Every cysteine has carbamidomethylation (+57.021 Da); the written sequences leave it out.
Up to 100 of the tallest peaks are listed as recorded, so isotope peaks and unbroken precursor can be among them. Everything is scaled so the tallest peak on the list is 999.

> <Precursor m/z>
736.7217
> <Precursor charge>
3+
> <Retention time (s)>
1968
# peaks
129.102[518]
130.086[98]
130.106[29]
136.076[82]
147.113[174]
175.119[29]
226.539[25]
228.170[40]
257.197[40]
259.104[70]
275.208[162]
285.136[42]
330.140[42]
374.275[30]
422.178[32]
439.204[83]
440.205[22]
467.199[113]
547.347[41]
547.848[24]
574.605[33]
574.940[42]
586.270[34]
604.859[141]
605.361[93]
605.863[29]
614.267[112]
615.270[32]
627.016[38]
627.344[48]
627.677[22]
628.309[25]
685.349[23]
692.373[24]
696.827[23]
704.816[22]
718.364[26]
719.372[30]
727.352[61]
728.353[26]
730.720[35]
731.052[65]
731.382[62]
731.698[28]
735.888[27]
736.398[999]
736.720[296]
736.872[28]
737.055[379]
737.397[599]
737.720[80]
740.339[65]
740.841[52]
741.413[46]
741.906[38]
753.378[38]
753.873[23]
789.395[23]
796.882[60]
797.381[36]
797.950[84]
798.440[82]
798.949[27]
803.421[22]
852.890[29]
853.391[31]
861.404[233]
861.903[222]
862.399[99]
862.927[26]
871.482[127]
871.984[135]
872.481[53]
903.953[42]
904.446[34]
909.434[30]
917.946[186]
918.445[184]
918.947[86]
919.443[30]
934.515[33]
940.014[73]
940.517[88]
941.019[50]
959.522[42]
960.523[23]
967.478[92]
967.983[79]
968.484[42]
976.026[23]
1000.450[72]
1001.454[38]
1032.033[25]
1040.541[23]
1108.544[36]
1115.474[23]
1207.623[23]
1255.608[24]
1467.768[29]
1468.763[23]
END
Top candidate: SGNAHFLASDDRHAIELVKK
Est. probability: 99%
Modifications: none | Chemical formula: C96H154N30O30 | Calculated mass: 2207.1447 Da | Precursor mass error: -0.7 ppm | Explained intensity: 64% | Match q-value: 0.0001 | Order taken from the database: S1-N3, A8-D10, R12-H13
Ions assigned:
- 129.10: y1-H2O
- 130.09: y1-NH3
- 130.11: y1-H2O iso1
- 147.11: y1
- 228.17: int(VK)
- 257.20: y2-H2O
- 259.10: b3
- 275.21: y2
- 285.14: int(HF)
- 330.14: b4
- 374.28: y3
- 439.20: a5
- 440.21: a5 iso1
- 467.20: b5
- 547.35: y9++
- 547.85: y9++ iso1
- 586.27: a6
- 604.86: y10++
- 605.36: y10++ iso1
- 605.86: y10++ iso2
- 614.27: b6
- 615.27: b6 iso1
- 704.82: b13++
- 727.35: b7
- 728.35: b7 iso1
- 730.72: parent-H2O+++
- 731.05: parent-NH3+++
- 731.38: parent-NH3+++ iso1
- 736.72: parent+++
- 737.06: parent+++ iso1
- 740.34: b14++
- 740.84: b14++ iso1
- 741.41: y13++
- 796.88: b15++
- 797.38: b15++ iso1
- 797.95: y14++
- 852.89: b16-NH3++
- 853.39: b16-NH3++ iso1
- 861.40: b16++
- 861.90: b16++ iso1
- 862.40: b16++ iso2
- 871.48: y15++
- 871.98: y15++ iso1
- 872.48: y15++ iso2
- 909.43: b17-NH3++
- 917.95: b17++
- 918.45: b17++ iso1
- 918.95: b17++ iso2
- 919.44: b17++ iso3
- 940.01: y16++
- 940.52: y16++ iso1
- 941.02: y16++ iso2
- 967.48: b18++
- 967.98: b18++ iso1
- 968.48: b18++ iso2
- 1000.45: b10
- 1001.45: b10 iso1
- 1115.47: b11

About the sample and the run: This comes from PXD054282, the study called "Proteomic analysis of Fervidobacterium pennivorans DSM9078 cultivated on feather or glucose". Organism(s): Fervidobacterium pennivorans DSM 9078. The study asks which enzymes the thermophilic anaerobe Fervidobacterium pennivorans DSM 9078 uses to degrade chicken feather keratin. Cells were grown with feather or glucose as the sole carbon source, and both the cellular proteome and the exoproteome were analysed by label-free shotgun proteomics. Conditions of this sample: strain: DSM 9078; genome: CP003260. Proteolytic enzyme: trypsin. Which instrument? Orbitrap Exploris 480.